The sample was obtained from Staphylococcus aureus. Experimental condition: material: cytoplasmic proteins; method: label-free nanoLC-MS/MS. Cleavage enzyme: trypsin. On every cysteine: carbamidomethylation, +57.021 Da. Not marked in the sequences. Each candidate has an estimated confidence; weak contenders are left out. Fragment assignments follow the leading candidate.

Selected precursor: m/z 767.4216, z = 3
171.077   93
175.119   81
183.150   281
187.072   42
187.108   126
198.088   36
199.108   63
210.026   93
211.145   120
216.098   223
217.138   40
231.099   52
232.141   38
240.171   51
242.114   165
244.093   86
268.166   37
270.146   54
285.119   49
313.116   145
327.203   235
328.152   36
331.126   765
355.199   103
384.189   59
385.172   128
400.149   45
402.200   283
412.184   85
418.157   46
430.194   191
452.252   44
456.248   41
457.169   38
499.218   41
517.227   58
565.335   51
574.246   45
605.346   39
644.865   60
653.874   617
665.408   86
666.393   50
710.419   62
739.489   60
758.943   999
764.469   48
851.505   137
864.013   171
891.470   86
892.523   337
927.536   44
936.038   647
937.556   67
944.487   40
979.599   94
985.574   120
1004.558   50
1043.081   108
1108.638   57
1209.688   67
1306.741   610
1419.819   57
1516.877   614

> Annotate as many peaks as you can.
y1 +R 175.119
y6 764.469
y7 +S 851.505
y8 +K 979.599
y9 +E 1108.638
y10 +T 1209.688
y10++ 605.346
y11 +P 1306.741
y11++ 653.874
y12 +L 1419.819
y12++ 710.419
y13 +P 1516.877
y13++ 758.943
y15++ +PI 864.013
y16++ +G 892.523
y17++ +S 936.038
y18++ +V 985.574
y19++ +D 1043.081
b3 +SGA 216.098
b4 +D 331.126
b5 +V 430.194
b6 +S 517.227
b7 +G 574.246
y11-H2O++ 644.865
b3-H2O 198.088
b4-H2O 313.116
b5-H2O 412.184
b6-H2O 499.218
a5 402.200
PI-CO internal 183.150
AD internal 187.072
VS internal 187.108
PT internal 199.108
PI internal 211.145
TE internal 231.099
SGP internal 242.114
GAD internal 244.093
GPI internal 268.166
PTE internal 328.152
SGPI internal 355.199
PTEK internal 456.248

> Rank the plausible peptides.
SGADVSGPIPLPTEKSVYTIIR
Chance of being right: 99%

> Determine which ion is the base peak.
Ion y13++ is the peak at m/z 758.943: the last 13 residues (PLPTEKSVYTIIR), charge 2+.

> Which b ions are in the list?
b3, b4, b5, b6 and b7.

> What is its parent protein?
Small ribosomal subunit protein uS10 (rpsJ, Q931G5), residues 32 to 53.